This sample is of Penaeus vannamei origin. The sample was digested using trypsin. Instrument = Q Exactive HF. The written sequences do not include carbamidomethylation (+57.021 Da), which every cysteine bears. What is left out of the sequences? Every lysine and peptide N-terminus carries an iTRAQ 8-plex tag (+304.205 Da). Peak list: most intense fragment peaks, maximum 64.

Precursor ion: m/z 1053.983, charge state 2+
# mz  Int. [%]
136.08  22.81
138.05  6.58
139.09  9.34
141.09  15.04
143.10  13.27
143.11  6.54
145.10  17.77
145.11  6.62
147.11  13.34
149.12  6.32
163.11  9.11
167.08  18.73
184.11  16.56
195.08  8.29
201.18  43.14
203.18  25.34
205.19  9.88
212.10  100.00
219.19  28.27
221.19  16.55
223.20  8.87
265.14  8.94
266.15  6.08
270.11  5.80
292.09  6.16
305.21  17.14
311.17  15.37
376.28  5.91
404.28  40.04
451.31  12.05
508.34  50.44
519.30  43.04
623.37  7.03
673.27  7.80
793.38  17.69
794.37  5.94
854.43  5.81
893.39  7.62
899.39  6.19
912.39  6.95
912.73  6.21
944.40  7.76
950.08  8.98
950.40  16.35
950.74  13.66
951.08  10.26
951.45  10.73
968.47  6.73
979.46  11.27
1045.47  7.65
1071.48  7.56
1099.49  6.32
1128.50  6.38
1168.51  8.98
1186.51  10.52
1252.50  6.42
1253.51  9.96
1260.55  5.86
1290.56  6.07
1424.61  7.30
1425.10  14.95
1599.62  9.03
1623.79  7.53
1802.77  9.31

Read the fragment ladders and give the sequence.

Precursor neutral mass is 2105.951 Da (m/z 1053.983, charge state 2+).

y series, C-terminal residue first, counted from water plus a proton (19.018):
y1 451.31: +432.29 = K(+304.21)
y2 508.34: +57.03 = G
y3 623.37: +115.03 = perhaps D
y5 854.43: +231.06 = a gap, perhaps A + C(+57.02)
y6 968.47: +114.04 = N
y7 1128.50: +160.03 = C(+57.02)
Beyond the last y ion, up to the whole peptide (MH+): 978.46 = a gap that this step does not resolve

b ladder, starting at 1.007 for a proton, read from the N-terminus:
b1 404.28: +403.27 = V with the terminal +304.21
b2 519.30: +115.02 = D
b4 793.38: +274.08 = a gap, perhaps C(+57.02) + N
b5 979.46: +186.08 = W
b(n) 1253.51: +274.05 = a gap that this step does not resolve
b(n) 1599.62: +346.11 = a gap, perhaps C(+57.02) + W
Interval from the last b ion to the full peptide (MH+ less H2O): 489.33 = a gap, perhaps G + K(+304.21)

That gives VD(274.08 Da)WCN(231.06 Da)(115.03 Da)GK; these steps do not settle the rest.

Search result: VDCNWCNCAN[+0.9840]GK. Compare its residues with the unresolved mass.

274.08 = C[+57.0215]N (calculated 274.074)
231.06 = C[+57.0215]A (calculated 231.068)
115.03 = N[+0.9840] (calculated 115.027)
Whole peptide: calculated 2105.954 Da, measured 2105.951.

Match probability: 0.99
Annotated peaks:
* 305.21 = tag ion
* 376.28 = a1
* 404.28 = b1
* 451.31 = y1
* 508.34 = y2
* 519.30 = b2
* 623.37 = y3
* 793.38 = b4
* 854.43 = y5
* 951.45 = y6-NH3
* 968.47 = y6
* 979.46 = b5
* 1045.47 = prec-NH3^2
* 1128.50 = y7
* 1253.51 = b7
* 1599.62 = b10